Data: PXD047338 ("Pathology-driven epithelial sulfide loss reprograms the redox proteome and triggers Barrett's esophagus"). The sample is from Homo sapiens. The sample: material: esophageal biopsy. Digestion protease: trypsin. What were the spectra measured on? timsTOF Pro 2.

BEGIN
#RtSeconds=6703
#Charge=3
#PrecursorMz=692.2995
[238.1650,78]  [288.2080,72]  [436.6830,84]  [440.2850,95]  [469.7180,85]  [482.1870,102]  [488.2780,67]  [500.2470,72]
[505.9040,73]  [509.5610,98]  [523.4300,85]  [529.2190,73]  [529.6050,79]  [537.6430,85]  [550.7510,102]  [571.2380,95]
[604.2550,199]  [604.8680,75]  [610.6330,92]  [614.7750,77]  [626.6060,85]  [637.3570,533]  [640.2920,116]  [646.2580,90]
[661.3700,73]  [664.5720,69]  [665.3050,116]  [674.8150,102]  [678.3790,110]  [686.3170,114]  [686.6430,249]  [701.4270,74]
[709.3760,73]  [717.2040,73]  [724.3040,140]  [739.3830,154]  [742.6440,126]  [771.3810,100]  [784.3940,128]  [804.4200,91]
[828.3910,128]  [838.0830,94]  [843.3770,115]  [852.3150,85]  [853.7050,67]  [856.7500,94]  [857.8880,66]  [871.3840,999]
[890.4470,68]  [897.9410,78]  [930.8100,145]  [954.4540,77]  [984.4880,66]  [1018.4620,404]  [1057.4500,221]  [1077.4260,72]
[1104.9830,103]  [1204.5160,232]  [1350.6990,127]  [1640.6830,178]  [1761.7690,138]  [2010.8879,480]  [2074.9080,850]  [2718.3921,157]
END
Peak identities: y2 (288.2080) | y6 (784.3940) | y8 (1018.4620) | b6 (724.3040) | b7 (871.3840) | b8 (1057.4500) | b8(2+) (529.2190) | b10(2+) (646.2580) | a7 (843.3770) | prec-H2O(3+) (686.3170) | prec-NH3(3+) (686.6430) | prec (2074.9080)
Putative peptide: RHEDGEFWM[+15.9949]SFSDFLR - highly likely, 90%
Modified residues: oxidation on M9; Chemical formula: C93H127N25O28S; Precursor mass error: -11.4 ppm; Share of listed intensity explained: 37%; Bond coverage: 5 of 15; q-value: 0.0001; From protein: Calpain-2 catalytic subunit (CAPN2, P17655); Protein positions: 318-333; Species: Homo sapiens; Observed mass: 2073.877 Da; Order not fixed by the main ion series: R1-E6, M9-S10, F11-F14, L15-R16